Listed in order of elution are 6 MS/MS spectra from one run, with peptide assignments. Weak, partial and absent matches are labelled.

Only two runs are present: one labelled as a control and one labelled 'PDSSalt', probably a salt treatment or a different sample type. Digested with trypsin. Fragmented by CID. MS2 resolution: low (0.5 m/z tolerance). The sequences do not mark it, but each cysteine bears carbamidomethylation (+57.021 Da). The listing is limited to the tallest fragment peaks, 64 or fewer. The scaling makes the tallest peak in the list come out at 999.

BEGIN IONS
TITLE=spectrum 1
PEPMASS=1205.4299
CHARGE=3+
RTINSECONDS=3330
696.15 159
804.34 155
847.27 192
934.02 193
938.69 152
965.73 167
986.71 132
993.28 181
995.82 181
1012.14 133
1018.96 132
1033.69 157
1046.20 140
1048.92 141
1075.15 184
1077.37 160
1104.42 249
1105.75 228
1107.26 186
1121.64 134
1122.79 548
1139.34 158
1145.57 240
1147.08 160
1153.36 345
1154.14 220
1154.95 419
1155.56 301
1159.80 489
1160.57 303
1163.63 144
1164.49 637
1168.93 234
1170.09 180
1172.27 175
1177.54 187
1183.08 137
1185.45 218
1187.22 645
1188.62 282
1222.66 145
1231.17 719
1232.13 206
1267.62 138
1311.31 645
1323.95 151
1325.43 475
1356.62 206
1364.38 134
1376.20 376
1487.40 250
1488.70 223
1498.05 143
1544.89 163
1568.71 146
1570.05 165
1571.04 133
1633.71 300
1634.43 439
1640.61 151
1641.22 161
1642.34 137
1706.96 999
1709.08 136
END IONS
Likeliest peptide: CGEQGSNMECPNNLCCSQYGYCGMGGDYCGK with an M+1 precursor
Confidence: 85%
Molecular formula: C140H209N43O54S8; Monoisotopic mass: 3612.2696 Da
Fragment matches: 1104.42 -> y10; 1267.62 -> y11; 1487.40 -> y13; 1012.14 -> y17++; 1231.17 -> y21++; 1311.31 -> y22++; 1498.05 -> y25++; 1570.05 -> y27++; 1634.43 -> y28++; 993.28 -> b9; 1153.36 -> b10; 1364.38 -> b12; 1145.57 -> b19++; 847.27 -> b8-NH3

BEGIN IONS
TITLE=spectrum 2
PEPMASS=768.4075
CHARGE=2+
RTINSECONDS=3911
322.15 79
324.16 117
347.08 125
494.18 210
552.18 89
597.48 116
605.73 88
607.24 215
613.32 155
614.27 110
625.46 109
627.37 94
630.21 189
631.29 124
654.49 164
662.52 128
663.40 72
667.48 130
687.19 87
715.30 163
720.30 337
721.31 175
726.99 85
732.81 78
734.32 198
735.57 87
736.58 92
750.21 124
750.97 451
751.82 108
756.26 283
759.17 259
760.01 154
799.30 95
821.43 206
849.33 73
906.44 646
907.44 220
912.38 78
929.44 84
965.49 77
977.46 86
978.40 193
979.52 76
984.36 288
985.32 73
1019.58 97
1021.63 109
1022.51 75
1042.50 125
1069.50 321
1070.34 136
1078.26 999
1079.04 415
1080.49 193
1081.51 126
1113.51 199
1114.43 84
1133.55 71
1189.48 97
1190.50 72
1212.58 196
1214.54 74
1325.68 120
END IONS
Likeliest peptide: PIIVEYSPVTDFR
Confidence: 99%
Molecular formula: C72H110N16O21; Monoisotopic mass: 1534.8031 Da
Fragment matches: 322.15 -> y2; 734.32 -> y6; 821.43 -> y7; 984.36 -> y8; 1113.51 -> y9; 1212.58 -> y10; 1325.68 -> y11; 720.30 -> y12++; 324.16 -> b3; 552.18 -> b5; 715.30 -> b6; 1214.54 -> b11; 985.32 -> y8 M+1; 1114.43 -> y9 M+1

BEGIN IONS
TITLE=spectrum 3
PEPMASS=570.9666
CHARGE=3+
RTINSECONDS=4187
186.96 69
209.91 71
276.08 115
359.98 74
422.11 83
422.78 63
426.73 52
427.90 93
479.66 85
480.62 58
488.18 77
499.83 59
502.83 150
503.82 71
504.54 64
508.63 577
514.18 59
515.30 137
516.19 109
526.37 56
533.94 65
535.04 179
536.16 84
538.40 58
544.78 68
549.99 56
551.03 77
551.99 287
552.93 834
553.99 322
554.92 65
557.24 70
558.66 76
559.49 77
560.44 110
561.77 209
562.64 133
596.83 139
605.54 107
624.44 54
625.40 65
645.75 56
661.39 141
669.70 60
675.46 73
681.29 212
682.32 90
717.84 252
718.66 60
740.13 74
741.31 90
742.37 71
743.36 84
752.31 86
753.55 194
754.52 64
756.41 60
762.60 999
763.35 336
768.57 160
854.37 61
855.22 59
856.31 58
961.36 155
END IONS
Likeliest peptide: SVPANAATFVAYEITR with an M+1 precursor
Confidence: 90%
Molecular formula: C77H120N20O24; Monoisotopic mass: 1708.8784 Da
Fragment matches: 276.08 -> y2; 681.29 -> y5; 752.31 -> y6; 499.83 -> y8++; 762.60 -> y14++; 186.96 -> b2; 479.66 -> b10++; 515.30 -> b11++; 596.83 -> b12++; 661.39 -> b13++; 717.84 -> b14++; 768.57 -> b15++; 753.55 -> y14-H2O++; 682.32 -> y5 M+1

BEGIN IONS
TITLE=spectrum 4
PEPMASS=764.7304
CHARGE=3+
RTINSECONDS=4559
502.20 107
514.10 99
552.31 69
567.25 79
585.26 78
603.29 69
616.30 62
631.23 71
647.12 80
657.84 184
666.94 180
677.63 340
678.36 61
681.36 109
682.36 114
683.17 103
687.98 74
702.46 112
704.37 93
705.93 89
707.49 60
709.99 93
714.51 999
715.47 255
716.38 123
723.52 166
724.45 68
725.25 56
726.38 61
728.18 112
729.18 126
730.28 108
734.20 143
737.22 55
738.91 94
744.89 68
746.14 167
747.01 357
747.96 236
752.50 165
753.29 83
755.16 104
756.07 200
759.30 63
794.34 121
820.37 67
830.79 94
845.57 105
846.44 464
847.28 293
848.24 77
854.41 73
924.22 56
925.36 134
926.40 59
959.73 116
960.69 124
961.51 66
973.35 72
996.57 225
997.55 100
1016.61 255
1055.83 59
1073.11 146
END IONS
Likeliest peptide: VTVANVEEGGQFTISGAEEILK with an M+1 precursor
Confidence: 90%
Molecular formula: C100H163N25O36; Monoisotopic mass: 2290.1693 Da
Fragment matches: 502.20 -> y4; 702.46 -> y6; 846.44 -> y8; 959.73 -> y9; 854.41 -> y16++; 996.57 -> y19++; 616.30 -> b12++; 666.94 -> b13++; 723.52 -> b14++; 1016.61 -> b20++; 1073.11 -> b21++; 567.25 -> b6-NH3; 714.51 -> b14-H2O++; 847.28 -> y8 M+1

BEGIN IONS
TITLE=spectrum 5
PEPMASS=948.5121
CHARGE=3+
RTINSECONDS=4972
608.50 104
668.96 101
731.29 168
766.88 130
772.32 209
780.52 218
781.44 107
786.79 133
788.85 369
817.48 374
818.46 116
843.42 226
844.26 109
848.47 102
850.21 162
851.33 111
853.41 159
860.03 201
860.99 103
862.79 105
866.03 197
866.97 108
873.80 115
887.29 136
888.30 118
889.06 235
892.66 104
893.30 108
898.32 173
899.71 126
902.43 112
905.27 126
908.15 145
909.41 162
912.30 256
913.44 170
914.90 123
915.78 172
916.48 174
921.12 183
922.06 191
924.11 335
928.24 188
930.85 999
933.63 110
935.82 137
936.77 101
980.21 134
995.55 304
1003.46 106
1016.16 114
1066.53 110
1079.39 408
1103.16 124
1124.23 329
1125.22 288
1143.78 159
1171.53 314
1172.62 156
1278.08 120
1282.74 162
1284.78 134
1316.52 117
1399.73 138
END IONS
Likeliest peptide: ITGHNGFPVVDEPPVSEAPELVGLVLR with an M+2 precursor
Confidence: 60%
Fragment matches: 995.55 -> y9; 1066.53 -> y10; 1282.74 -> y12; 788.85 -> y15++; 780.52 -> b15++; 924.11 -> b18++; 1171.53 -> b23++

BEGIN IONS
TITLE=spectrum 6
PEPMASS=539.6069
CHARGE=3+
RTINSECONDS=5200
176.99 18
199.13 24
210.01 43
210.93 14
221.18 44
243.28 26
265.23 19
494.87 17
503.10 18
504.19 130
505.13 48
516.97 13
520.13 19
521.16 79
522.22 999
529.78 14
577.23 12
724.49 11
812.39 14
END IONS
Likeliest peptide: SFQYVSDLVEGLMK with an M+1 precursor
Confidence: 60%
Fragment matches: no ion series assigned